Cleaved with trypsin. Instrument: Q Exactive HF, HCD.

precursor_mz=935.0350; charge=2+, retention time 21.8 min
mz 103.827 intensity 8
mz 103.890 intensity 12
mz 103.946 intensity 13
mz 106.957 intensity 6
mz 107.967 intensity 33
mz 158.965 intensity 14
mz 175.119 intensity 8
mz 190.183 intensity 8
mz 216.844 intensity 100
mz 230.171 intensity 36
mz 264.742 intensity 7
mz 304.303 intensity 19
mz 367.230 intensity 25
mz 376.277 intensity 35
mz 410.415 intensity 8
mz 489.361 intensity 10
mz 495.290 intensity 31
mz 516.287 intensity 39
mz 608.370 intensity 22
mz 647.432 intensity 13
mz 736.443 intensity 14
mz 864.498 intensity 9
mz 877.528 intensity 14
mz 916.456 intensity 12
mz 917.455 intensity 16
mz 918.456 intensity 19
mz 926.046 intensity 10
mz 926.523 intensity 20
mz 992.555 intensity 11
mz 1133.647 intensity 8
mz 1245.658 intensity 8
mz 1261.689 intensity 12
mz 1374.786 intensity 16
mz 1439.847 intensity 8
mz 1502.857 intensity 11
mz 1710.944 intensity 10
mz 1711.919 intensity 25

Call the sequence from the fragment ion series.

The precursor appears at m/z 935.0350 with charge 2+; its neutral mass is 1868.055 Da.

y series, reading in from the C-terminus, initial value water plus a proton (19.018):
y1 376.277: +357.259 = K(+229.16)
y2 489.361: +113.084 = L/I
y4 647.432: +158.071 = a gap that fits A + S, or G + T (order open)
y6 877.528: +230.096 = a gap that fits E + T, or M + V (order open)
y8 1133.647: +256.119 = tentatively Q + Q
y9 1261.689: +128.042 = Q
y10 1374.786: +113.097 = L/I
y11 1502.857: +128.071 = Q
How far from the last y ion to MH+? 366.21 = H with the terminal +229.16

b series, read from the N-terminus, beginning at a proton (1.007):
b1 367.230: +366.223 = H with the terminal +229.16
b2 495.290: +128.060 = Q
b3 608.370: +113.080 = L/I
b4 736.443: +128.073 = Q
b5 864.498: +128.055 = Q
b6 992.555: +128.057 = Q

So far the sequence reads (tmt)-HQLQQQ[gap 230.096][gap 158.071]LK(tmt), with masses in place of the unread parts. L is written for L/I.

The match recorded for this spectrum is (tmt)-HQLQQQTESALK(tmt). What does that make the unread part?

- TE: calculated 230.090, observed 230.096
- SA: calculated 158.069, observed 158.071
Calculated mass 1868.052 Da; observed 1868.055 Da.

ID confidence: secure, 99%
Interpreted peaks:
mz,ion
230.171,whole tag
367.230,b1
376.277,y1
489.361,y2
495.290,b2
608.370,b3
647.432,y4
736.443,b4
864.498,b5
877.528,y6
926.046,precursor-H2O 2+
926.523,precursor-NH3 2+
992.555,b6
1133.647,y8
1261.689,y9
1374.786,y10
1502.857,y11